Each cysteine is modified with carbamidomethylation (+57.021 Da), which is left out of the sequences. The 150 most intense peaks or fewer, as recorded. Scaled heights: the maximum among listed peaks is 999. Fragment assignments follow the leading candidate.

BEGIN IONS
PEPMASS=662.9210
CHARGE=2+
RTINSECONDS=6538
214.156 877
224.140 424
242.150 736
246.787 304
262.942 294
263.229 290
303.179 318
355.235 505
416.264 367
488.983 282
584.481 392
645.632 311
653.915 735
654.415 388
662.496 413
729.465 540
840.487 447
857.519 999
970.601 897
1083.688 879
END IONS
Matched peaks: 303.179 (y2) | 416.264 (y3) | 729.465 (y5) | 857.519 (y6) | 970.601 (y7) | 1083.688 (y8) | 242.150 (b2) | 355.235 (b3) | 840.487 (y6-NH3) | 224.140 (b2-H2O) | 214.156 (a2) | 653.915 (precursor-H2O++) | 654.415 (precursor-H2O++ isotope)
Putative IDs:
1) QLLLQK[Lactyl]LLQR	good, 90%
Explained intensity: 78% | Source protein: Probable ATP-dependent RNA helicase DDX41 (DDX41, Q9UJV9) | Location: 44-53 | Taxon: Homo sapiens | Neutral mass: 1323.827 Da

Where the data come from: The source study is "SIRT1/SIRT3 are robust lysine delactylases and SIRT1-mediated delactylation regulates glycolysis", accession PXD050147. This one is from Homo sapiens. Sample details: strain: HepG2; material: cells; health: hepatoblastoma; genotype: wild type; extract: lysine lactylation peptide enrichment (pan anti-Kla). The protease used was trypsin. Setup: Q Exactive HF, HCD.